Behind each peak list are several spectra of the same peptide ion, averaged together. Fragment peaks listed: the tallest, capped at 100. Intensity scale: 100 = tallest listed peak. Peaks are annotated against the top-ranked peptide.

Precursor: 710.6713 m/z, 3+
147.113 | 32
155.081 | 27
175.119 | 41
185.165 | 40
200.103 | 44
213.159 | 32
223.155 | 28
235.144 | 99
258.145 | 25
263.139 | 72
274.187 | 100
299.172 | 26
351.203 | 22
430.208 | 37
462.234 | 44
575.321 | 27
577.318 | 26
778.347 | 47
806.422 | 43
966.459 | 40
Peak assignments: y1 at 147.113, internal PG at 155.081, internal AQ at 200.103, a2 at 235.144, y2-H2O at 258.145, b2 at 263.139, internal VAQ at 299.172, internal PGFQ at 430.208, b4 at 462.234, b5 at 575.321, y5 at 577.318, y14++ at 778.347, y8 at 806.422, y9 at 966.459
Leading candidate: YVAQIPGFQC[Carbamidomethyl]C[Carbamidomethyl]GTASTLEK [probable]
Modified residues: carbamidomethylation on C10 and carbamidomethylation on C11
Calculated mass: 2128.9922 Da
From protein: Transcriptional regulatory protein DcuR (dcuR, P0AD01)
Position in protein: 20-38
Organism: Escherichia coli

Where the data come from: The sample under study is from Escherichia coli. The technique used to fragment the peptides was HCD.